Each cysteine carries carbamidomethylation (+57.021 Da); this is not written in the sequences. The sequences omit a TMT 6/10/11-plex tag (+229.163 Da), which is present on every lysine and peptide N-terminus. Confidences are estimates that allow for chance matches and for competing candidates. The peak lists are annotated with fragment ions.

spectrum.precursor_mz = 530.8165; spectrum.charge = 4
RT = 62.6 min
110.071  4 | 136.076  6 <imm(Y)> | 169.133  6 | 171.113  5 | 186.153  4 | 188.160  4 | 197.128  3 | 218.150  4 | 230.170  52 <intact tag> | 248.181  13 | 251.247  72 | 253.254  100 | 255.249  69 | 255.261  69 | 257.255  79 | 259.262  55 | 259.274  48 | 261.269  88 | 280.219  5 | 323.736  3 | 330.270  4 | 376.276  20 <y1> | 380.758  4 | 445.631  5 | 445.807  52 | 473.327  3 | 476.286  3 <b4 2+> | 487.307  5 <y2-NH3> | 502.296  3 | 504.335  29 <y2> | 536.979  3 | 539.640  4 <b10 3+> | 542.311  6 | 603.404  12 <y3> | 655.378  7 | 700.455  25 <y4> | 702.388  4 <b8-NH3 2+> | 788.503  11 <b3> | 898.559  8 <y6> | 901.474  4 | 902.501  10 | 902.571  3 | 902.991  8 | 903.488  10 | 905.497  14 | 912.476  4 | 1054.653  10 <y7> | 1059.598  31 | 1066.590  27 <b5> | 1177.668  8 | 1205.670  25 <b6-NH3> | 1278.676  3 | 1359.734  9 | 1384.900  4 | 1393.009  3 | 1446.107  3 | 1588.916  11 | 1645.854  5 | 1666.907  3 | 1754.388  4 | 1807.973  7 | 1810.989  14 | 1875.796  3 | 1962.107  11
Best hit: KSNYDRPTPVQK (confidence 99%)
Mods: only the fixed ones
Chemical formula: C86[13C]12H161N22[15N]3O26
Calculated monoisotopic mass: 2119.2358 Da
Explained intensity: 21%
Bonds covered: 8 of 11
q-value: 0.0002
Observed mass: 2119.237 Da

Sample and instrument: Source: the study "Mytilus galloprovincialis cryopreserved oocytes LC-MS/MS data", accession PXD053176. Organism of origin: Mytilus galloprovincialis. Conditions of this sample: material: oocytes; multiplexed conditions: seawater control, DMSO 1.5 M, ethylene glycol 1.5 M, each cryoprotectant with flash freezing or monitored slow freezing; fraction: 6. Proteolysis was carried out with trypsin. Tandem mass spectra were obtained on LTQ Orbitrap Elite.